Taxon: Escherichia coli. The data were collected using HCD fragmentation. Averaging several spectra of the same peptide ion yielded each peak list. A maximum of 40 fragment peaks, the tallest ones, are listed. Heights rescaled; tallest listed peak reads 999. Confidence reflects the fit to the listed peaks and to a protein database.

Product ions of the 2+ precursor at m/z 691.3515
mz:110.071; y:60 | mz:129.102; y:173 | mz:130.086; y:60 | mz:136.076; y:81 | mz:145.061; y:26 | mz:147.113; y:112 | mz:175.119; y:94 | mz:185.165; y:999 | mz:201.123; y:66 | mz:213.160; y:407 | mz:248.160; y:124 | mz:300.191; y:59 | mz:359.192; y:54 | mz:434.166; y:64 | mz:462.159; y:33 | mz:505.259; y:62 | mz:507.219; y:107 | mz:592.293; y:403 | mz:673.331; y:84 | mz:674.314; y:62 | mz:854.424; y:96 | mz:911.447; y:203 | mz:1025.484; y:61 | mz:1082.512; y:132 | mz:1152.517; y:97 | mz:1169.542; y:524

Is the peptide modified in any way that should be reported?
The answer is no.

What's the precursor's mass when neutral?
1380.688 Da, i.e. (m/z − 1.00728) × 2.

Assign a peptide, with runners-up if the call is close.
VLSGNGYVSQETK - confident

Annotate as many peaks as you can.
129.102 → y1-H2O
130.086 → y1-NH3
136.076 → imm(Y)
145.061 → internal SG
147.113 → y1
185.165 → a2
201.123 → internal LS
213.160 → b2
248.160 → y2
300.191 → b3
359.192 → y3-H2O
505.259 → y4
592.293 → y5
673.331 → b7-H2O
674.314 → b7-NH3
854.424 → y7
911.447 → y8
1025.484 → y9
1082.512 → y10
1152.517 → y11-NH3
1169.542 → y11

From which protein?
HTH-type transcriptional regulator AscG (ascG, P24242), residues 21 to 33.

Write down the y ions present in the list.
y1, y2, y4, y5, y7, y8, y9, y10 and y11.

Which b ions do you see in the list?
b2 and b3.

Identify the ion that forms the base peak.
m/z 185.165 corresponds to a2, i.e. the first 2 residues (VL), charge 1+, minus CO.